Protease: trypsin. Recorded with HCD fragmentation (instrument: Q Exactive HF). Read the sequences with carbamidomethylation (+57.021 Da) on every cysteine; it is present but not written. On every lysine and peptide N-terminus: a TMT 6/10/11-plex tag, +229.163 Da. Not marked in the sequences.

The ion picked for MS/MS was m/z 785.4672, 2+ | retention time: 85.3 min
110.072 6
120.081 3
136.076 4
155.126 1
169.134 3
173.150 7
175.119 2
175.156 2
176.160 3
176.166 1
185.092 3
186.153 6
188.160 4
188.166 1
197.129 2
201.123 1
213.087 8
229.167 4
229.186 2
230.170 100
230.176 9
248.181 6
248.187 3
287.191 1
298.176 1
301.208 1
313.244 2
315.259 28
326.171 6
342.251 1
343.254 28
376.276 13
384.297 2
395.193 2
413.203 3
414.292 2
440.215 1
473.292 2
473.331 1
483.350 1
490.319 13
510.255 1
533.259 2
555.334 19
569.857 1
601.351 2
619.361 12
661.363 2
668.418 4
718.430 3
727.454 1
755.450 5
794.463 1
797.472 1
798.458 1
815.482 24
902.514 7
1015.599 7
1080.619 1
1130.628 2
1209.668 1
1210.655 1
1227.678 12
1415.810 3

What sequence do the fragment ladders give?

Taking the precursor at m/z 785.4672 with its charge of 2+, we get a neutral mass of 1568.920 Da.

y series from the C-terminal end, starting value H2O + H+ (19.018):
y1 376.276: +357.258 = K(+229.16)
y2 490.319: +114.043 = N
y3 619.361: +129.042 = E
y4 718.430: +99.069 = V
y5 815.482: +97.052 = P
y6 902.514: +87.032 = S
y7 1015.599: +113.085 = L/I
y8 1130.628: +115.029 = D
y9 1227.678: +97.050 = P
From the last y ion to the whole peptide (MH+): 342.25 = L/I with the terminal +229.16

b series | from N-terminus | start H+ (1.007):
b1 343.254: +342.247 = L/I with the terminal +229.16
b3 555.334: +212.080 = a gap that fits D + P (order open)
b4 668.418: +113.084 = L/I
b5 755.450: +87.032 = S
b? 1080.619: +325.169 = a gap, not read here
Mass difference, last b ion to MH+ minus H2O: 471.30 = a gap that fits K(+229.16) + N (order open)

Match: LPDLSPVENK, calculated mass 1568.918 Da. The ladders do not distinguish L from I.

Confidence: almost certain
Interpreted peaks:
376.276 → y1 +K
490.319 → y2 +N
619.361 → y3 +E
718.430 → y4 +V
815.482 → y5 +P
902.514 → y6 +S
1015.599 → y7 +L
1130.628 → y8 +D
1227.678 → y9 +P
343.254 → b1 +L
555.334 → b3 +PD
668.418 → b4 +L
755.450 → b5 +S
1080.619 → b8 +PVE
473.292 → y2-NH3
601.351 → y3-H2O
797.472 → y5-H2O
798.458 → y5-NH3
1209.668 → y9-H2O
1210.655 → y9-NH3
315.259 → a1
727.454 → a5
169.134 → int(PV-CO)
185.092 → int(SP)
197.129 → int(PV)
201.123 → int(LS)
213.087 → int(PD)
298.176 → int(LSP)
326.171 → int(PDL)
413.203 → int(PDLS)
440.215 → int(PVEN)
510.255 → int(PDLSP)
230.170 → tag ion